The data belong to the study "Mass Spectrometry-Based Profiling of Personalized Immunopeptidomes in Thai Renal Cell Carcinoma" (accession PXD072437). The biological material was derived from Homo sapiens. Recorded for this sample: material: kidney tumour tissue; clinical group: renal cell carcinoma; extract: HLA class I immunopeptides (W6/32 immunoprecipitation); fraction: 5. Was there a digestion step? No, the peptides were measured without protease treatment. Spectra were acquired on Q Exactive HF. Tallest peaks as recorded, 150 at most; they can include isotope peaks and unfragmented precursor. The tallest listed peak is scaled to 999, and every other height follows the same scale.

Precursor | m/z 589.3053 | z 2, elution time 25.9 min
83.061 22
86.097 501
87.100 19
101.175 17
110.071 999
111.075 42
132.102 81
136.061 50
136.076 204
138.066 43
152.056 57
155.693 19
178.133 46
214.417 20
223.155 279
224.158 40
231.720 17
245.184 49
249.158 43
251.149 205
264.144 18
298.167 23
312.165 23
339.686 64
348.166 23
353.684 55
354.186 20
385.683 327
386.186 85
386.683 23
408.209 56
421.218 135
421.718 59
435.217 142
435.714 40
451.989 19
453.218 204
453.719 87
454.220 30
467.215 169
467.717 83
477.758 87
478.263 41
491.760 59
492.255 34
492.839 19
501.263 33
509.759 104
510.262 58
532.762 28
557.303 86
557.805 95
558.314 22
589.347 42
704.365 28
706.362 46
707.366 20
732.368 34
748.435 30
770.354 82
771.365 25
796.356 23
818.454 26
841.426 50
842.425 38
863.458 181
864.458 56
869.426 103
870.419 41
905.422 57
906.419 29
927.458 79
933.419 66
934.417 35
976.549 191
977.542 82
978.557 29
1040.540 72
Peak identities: y1 +L = 132.10, y2 +L = 245.18, y7 = 927.46, y8 +L = 1040.54, b2 +HL = 251.15, b5++ +DRT = 312.17, b6 +M(ox) = 770.35, b6++ = 385.68, b7 +Y = 933.42, b7++ = 467.22, y6-CH4SO = 748.44, y7-CH4SO = 863.46, b3-H2O = 348.17, b6-CH4SO = 706.36, b7-CH4SO = 869.43, a2 = 223.16, a7 = 905.42, p-CH4SO++ = 557.30, immonium L/I = 86.10, immonium H = 110.07, immonium Y = 136.08, immonium L/I iso1 = 87.10, immonium H iso1 = 111.08, a2 iso1 = 224.16, b6++ iso1 = 386.19, b7++ iso1 = 467.72, p-CH4SO++ iso1 = 557.81, b6-CH4SO iso1 = 707.37, y7-CH4SO iso1 = 864.46, a7 iso1 = 906.42, b7 iso1 = 934.42
Sequence: HLDRTM(ox)YLL
Posterior probability: 0.99
Mods: oxidation on M6 | Theoretical neutral mass: 1176.5961 Da | Precursor mass error: -0.1 ppm | Explained intensity: 63% | Source protein: Coatomer subunit beta' (COPB2, P35606) | Observed mass: 1176.596 Da